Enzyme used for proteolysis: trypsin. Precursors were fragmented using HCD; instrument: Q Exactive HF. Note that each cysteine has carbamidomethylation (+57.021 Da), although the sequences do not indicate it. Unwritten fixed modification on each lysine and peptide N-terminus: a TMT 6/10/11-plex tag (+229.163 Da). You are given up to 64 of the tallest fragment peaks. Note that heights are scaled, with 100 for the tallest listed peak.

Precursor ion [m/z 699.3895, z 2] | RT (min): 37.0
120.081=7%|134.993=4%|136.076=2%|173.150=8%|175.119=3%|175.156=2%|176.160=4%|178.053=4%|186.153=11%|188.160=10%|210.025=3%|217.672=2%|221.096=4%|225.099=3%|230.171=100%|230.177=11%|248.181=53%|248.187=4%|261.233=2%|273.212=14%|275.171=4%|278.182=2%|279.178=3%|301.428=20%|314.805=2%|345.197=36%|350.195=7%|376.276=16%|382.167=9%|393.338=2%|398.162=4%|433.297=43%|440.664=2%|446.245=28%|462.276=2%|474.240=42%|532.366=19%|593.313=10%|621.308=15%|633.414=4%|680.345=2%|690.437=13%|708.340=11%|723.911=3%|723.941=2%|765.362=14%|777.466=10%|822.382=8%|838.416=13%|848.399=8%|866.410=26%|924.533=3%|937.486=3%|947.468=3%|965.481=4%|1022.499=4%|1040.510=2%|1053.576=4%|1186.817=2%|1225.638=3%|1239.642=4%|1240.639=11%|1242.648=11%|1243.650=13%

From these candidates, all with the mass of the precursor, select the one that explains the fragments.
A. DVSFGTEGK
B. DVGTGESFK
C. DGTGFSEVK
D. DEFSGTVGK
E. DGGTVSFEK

It is D, DEFSGTVGK. b and y ions matched: 6 for A, 4 for B, 4 for C, 16 for D and 4 for E.

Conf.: 99%
Assignments: imm F 120.081, cleaved tag 230.171, b1 345.197, y1 376.276, y2 433.297, a2 446.245, b2 474.240, y3 532.366, a3 593.313, b3 621.308, y4 633.414, a4 680.345, y5 690.437, b4 708.340, b5 765.362, y6 777.466, a6 838.416, b6-H2O 848.399, b6 866.410, y7 924.533, a7 937.486, b7-H2O 947.468, b7 965.481, b8 1022.499, y8 1053.576